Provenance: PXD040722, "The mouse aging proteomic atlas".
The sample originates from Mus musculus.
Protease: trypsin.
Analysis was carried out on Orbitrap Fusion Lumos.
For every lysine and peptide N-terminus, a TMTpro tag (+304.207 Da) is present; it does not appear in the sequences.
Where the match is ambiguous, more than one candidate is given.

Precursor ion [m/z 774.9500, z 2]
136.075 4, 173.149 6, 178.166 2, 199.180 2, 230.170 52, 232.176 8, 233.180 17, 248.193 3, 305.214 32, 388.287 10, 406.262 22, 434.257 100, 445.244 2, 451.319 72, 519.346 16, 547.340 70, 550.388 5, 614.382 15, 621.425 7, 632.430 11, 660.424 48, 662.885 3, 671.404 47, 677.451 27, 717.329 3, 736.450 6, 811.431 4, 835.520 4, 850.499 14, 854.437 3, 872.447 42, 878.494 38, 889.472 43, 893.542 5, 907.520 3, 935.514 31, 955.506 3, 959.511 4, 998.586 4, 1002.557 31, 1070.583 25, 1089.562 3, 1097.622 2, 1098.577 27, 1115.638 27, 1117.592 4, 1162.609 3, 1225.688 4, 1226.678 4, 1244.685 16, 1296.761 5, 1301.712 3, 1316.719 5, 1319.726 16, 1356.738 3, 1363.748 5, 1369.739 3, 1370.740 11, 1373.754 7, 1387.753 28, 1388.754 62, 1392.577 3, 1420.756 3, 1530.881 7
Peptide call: ELLW(diox)GYK, 90%
Modified residues: dioxidation on W4; Monoisotopic mass: 1547.8845 Da; Mass error: +0.6 ppm; Share of listed intensity explained: 66%; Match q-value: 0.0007; Neutral mass: 1547.885 Da; Order not fixed by the main ion series: none
Ions assigned: 136.075 [imm Y], 305.214 [cleaved tag], 406.262 [a1], 434.257 [b1], 445.244 [y4²⁺], 451.319 [y1], 519.346 [a2], 547.340 [b2], 614.382 [y2], 632.430 [a3], 660.424 [b3], 671.404 [y3], 850.499 [a4], 872.447 [y4-NH3], 878.494 [b4], 889.472 [y4], 907.520 [a5], 935.514 [b5], 1002.557 [y5], 1070.583 [a6], 1098.577 [b6], 1115.638 [y6]